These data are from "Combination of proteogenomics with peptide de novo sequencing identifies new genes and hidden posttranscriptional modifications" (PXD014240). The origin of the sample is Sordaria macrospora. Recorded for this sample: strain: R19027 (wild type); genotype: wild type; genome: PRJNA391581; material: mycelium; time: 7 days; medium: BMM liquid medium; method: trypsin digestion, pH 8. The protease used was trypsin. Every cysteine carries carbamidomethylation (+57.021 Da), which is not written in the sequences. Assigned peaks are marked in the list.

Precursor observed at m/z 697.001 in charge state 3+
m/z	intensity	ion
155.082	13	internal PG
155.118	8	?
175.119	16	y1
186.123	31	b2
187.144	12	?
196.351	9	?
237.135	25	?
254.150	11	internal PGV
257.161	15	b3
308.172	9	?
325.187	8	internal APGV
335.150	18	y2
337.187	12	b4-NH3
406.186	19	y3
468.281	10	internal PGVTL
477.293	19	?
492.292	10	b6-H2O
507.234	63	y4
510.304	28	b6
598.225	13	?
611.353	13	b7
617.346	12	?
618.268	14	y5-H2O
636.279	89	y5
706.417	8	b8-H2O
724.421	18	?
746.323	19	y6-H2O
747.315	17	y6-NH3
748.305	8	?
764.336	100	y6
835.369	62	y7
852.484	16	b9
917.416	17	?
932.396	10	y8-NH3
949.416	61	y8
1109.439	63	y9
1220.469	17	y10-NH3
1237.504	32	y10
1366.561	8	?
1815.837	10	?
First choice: GKAPGVTLQQCNAQETACR
Estimated probability: 99%
Mods: only the fixed ones
Monoisotopic mass: 2087.9841 Da
Bonds covered: 14 of 18
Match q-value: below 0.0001
Protein match: Ribosomal protein s17 (SMACR_01597, A0A8S9A1H2)
Location: 452-470
Organism: Sordaria macrospora